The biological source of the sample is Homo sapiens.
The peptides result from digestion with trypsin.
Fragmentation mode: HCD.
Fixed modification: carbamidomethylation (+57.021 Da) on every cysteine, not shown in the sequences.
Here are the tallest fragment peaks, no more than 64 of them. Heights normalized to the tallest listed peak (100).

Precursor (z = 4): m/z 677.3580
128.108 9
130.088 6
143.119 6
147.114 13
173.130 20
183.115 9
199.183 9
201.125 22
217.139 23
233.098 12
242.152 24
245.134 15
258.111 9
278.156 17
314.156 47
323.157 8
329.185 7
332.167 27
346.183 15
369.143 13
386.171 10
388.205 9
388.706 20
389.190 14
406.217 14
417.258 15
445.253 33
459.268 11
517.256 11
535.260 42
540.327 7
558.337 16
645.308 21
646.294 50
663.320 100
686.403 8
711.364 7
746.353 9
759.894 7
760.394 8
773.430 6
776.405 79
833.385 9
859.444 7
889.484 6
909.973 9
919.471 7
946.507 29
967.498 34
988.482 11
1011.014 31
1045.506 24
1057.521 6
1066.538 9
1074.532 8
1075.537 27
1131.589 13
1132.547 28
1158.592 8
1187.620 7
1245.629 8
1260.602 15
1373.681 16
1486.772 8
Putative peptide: VTMILQSPSFREELEGLIQEQMK (99%)
Formula: C118H196N30O38S2; Calculated mass: 2705.3768 Da; Intensity explained: 78%; Protein match: Beta-adducin (ADD2, P35612); Residues: 54-76; Observed mass: 2705.403 Da
Fragment assignments: y1-17 = 130.088 | y1 = 147.114 | a2 = 173.130 | b2-18 = 183.115 | b2 = 201.125 | internal MI-28 = 217.139 | internal TM = 233.098 | internal LQ = 242.152 | internal MI = 245.134 | internal QE = 258.111 | y2 = 278.156 | b3-18 = 314.156 | y5-18(2+) = 323.157 | internal LQS = 329.185 | b3 = 332.167 | internal TMI = 346.183 | internal QEQ = 386.171 | y3-18 = 388.205 | y6(2+) = 388.706 | y3-17 = 389.190 | y3 = 406.217 | a4 = 417.258 | b4 = 445.253 | internal TMIL = 459.268 | y4 = 535.260 | b5-18 = 540.327 | b5 = 558.337 | y5-18 = 645.308 | y5-17 = 646.294 | y5 = 663.320 | b6 = 686.403 | internal PSFREE = 746.353 | b13(2+) = 759.894 | b13(2+) 13C = 760.394 | b7 = 773.430 | y6 = 776.405 | y7 = 889.484 | y15-18(2+) = 909.973 | y8 = 946.507 | y16(2+) = 967.498 | y17(2+) = 1011.014 | y18-17(2+) = 1066.538 | y19(2+) = 1131.589